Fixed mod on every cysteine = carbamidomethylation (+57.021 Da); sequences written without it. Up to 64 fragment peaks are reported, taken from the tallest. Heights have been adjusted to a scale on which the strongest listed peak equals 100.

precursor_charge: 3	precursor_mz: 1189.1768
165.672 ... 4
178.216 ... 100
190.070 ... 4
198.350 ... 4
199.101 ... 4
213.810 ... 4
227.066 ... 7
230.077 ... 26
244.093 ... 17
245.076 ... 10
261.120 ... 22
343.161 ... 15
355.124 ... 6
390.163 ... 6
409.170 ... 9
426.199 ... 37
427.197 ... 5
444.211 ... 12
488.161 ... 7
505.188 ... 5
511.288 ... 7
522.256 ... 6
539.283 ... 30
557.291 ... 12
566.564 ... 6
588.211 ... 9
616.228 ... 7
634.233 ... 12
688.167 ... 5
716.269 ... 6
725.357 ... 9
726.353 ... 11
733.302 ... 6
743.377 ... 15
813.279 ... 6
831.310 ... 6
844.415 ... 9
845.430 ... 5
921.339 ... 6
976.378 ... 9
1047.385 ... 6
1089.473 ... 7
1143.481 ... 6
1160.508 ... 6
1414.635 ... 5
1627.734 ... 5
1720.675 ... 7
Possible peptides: {"DNLTLWTSDMQGDGEEQNK[+114.0429]EALQDVEDENQ": "90%"}
Modified residues: a diglycine remnant of ubiquitin on K19
Chemical formula: C144H221N41O63S
Precursor mass error: +0.4 ppm
Share of listed intensity explained: 60%
Bonds covered: 14 of 29
Source protein: 14-3-3 protein epsilon (YWHAE, P62258)
Protein positions: 226-255
Neutral mass: 3564.509 Da
Annotated peaks: y2 = 261.120 | y3 = 390.163 | y4 = 505.188 | y5 = 634.233 | y6 = 733.302 | y8 = 976.378 | y9 = 1089.473 | y10 = 1160.508 | b2 = 230.077 | b3 = 343.161 | b4 = 444.211 | b5 = 557.291 | b6 = 743.377 | b7 = 844.415 | y2-NH3 = 244.093 | y4-NH3 = 488.161 | y5-H2O = 616.228 | y6-NH3 = 716.269 | y7-NH3 = 831.310 | y10-NH3 = 1143.481 | y13-H2O = 1627.734 | b4-H2O = 426.199 | b5-H2O = 539.283 | b6-H2O = 725.357 | b6-NH3 = 726.353 | int ED-H2O = 227.066 | int ED = 245.076

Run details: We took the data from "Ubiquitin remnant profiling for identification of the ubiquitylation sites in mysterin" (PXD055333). The specimen is from Homo sapiens. The sample: strain: HEK293T; material: cells; genotype: mysterin RING finger mutant (H4014N) overexpression; extract: K-ε-GG ubiquitin remnant peptide enrichment. Proteins were subjected to digestion with trypsin. Note that the data were acquired on Orbitrap Fusion Lumos with HCD fragmentation.